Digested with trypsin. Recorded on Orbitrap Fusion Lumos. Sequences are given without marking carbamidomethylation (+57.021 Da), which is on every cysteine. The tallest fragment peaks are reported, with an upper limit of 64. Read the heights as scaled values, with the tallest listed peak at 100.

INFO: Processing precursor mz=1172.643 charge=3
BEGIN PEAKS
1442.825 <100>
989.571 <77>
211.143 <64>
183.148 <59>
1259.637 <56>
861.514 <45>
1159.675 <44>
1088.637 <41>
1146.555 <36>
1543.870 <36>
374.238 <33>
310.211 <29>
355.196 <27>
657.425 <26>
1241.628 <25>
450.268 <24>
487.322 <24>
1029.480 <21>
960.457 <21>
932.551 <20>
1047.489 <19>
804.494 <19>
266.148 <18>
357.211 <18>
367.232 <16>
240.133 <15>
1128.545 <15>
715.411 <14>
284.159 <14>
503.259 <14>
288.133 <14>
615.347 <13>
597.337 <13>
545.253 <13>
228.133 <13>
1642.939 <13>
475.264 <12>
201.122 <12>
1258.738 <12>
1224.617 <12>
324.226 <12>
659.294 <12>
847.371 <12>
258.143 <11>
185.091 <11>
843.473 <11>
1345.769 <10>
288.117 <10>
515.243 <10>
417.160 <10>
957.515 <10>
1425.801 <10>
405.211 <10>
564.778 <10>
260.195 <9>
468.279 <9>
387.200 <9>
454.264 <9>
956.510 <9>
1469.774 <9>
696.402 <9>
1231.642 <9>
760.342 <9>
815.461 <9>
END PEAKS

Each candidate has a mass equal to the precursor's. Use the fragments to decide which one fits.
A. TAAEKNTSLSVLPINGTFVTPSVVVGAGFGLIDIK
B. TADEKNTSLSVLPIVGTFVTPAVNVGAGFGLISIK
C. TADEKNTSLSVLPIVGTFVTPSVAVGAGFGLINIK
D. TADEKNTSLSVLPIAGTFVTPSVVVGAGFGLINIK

The peptide is TADEKNTSLSVLPIVGTFVTPSVAVGAGFGLINIK (C). Count of matched b and y ions: 2 for A, 16 for B, 26 for C and 20 for D.

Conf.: firm, 99%
Annotated peaks:
internal LP-CO 183.148
internal PS 185.091
internal SL 201.122
internal LP 211.143
internal IN 228.133
internal EK-H2O 240.133
internal EK 258.143
y2 260.195
internal PSV-H2O 266.148
internal PSV 284.159
b3 288.117
internal VLP 310.211
internal LPI 324.226
internal PSVA 355.196
y3-NH3 357.211
internal PIVG 367.232
y3 374.238
internal VGTF 405.211
b4 417.160
internal PSVAV 454.264
internal PIVGT 468.279
y4 487.322
b10-H2O++ 515.243
b5 545.253
b11-H2O++ 564.778
internal PIVGTF 615.347
y6 657.425
b6 659.294
b7 760.342
y7 804.494
b8 847.371
y8 861.514
y9 932.551
b9 960.457
y10 989.571
b10-H2O 1029.480
b10 1047.489
y11 1088.637
b11-H2O 1128.545
b11 1146.555
y12 1159.675
a12 1231.642
b12-H2O 1241.628
y13 1258.738
b12 1259.637
y14 1345.769
y15-NH3 1425.801
y15 1442.825
b14 1469.774
y16 1543.870
y17 1642.939